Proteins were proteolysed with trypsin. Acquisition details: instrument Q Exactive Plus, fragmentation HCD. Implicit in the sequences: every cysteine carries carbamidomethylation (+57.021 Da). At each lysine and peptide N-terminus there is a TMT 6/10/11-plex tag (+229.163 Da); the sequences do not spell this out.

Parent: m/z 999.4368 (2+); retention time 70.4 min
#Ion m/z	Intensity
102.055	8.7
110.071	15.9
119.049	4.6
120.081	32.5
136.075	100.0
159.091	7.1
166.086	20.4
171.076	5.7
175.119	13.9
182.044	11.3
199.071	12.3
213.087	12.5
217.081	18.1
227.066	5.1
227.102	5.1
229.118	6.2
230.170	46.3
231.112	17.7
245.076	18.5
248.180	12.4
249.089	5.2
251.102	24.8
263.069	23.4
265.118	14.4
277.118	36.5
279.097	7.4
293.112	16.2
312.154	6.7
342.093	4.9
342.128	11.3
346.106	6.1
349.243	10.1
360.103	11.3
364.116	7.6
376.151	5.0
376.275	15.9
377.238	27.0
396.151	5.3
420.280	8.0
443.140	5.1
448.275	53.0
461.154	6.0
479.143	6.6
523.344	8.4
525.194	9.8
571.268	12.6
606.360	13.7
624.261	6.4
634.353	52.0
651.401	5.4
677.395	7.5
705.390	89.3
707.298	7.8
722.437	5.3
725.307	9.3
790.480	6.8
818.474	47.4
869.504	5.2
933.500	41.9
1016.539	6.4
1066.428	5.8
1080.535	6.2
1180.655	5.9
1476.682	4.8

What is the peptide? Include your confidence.
FAWAIDM[+15.9949]TDEDYEF (99%)

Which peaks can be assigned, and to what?
166.086 -> y1; 377.238 -> b1; 448.275 -> b2; 634.353 -> b3; 705.390 -> b4; 818.474 -> b5; 933.500 -> b6; 1080.535 -> b7; 277.118 -> y2-H2O; 1016.539 -> b7-CH4SO; 1476.682 -> b11-CH4SO; 349.243 -> a1; 420.280 -> a2; 606.360 -> a3; 677.395 -> a4; 790.480 -> a5; 199.071 -> internal TD-H2O; 217.081 -> internal TD; 227.066 -> internal DE-H2O; 229.118 -> internal ID; 245.076 -> internal DE; 249.089 -> internal M[+15.9949]T; 251.102 -> internal DY-CO; 263.069 -> internal DM[+15.9949]; 265.118 -> internal YE-CO; 279.097 -> internal DY; 293.112 -> internal YE; 342.093 -> internal DED-H2O; 346.106 -> internal DM[+15.9949]T-H2O; 360.103 -> internal DED; 364.116 -> internal DM[+15.9949]T; 376.151 -> internal IDM[+15.9949]; 479.143 -> internal DM[+15.9949]TD; 102.055 -> imm E; 120.081 -> imm F; 136.075 -> imm Y; 159.091 -> imm W; 230.170 -> cleaved tag

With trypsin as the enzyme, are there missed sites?
None present.

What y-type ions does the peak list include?
y1.